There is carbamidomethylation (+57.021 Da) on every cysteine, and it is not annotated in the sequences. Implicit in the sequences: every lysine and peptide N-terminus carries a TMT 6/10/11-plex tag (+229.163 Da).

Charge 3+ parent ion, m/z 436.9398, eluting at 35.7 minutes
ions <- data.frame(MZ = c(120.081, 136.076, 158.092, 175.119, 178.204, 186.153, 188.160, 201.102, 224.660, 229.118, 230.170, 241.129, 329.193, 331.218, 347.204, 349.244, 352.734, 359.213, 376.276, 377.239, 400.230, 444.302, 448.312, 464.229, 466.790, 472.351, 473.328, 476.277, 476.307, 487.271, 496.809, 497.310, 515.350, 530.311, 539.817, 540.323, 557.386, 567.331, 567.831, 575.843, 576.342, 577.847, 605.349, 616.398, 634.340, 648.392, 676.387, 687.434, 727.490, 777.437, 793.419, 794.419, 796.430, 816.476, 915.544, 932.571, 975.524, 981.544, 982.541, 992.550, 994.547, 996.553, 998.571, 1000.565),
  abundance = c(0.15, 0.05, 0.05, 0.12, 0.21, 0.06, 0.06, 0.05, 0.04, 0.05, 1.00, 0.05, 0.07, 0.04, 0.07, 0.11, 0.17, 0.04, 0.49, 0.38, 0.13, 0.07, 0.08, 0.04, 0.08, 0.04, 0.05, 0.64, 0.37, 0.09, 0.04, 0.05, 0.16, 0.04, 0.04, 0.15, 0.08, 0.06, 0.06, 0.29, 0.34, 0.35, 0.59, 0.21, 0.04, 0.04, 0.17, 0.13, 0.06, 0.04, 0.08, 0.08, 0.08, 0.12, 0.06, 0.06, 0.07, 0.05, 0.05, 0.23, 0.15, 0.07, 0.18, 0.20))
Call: FVEATRK, confident
Modified residues: only the fixed ones
Chemical formula: C54[13C]8H103N13[15N]2O15
Precursor error: +0.7 ppm
Cleavages seen: 6 of 6
Protein's organism: Mus musculus
Order not shown by the fragments: none
Peak annotations: 120.081 -> imm(F), 230.170 -> intact tag, 329.193 -> internal ATR, 349.244 -> a1, 352.734 -> y4^2, 376.276 -> y1, 377.239 -> b1, 448.312 -> a2, 466.790 -> y6^2, 476.307 -> b2, 515.350 -> y2-NH3, 605.349 -> b3, 616.398 -> y3-NH3, 648.392 -> a4, 676.387 -> b4, 687.434 -> y4-NH3, 777.437 -> b5, 816.476 -> y5-NH3, 915.544 -> y6-NH3, 932.571 -> y6

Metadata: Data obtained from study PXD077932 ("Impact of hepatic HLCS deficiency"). Source organism: Mus musculus. Enzyme used for proteolysis: trypsin. MS instrument: Orbitrap Fusion Lumos | fragmentation: HCD.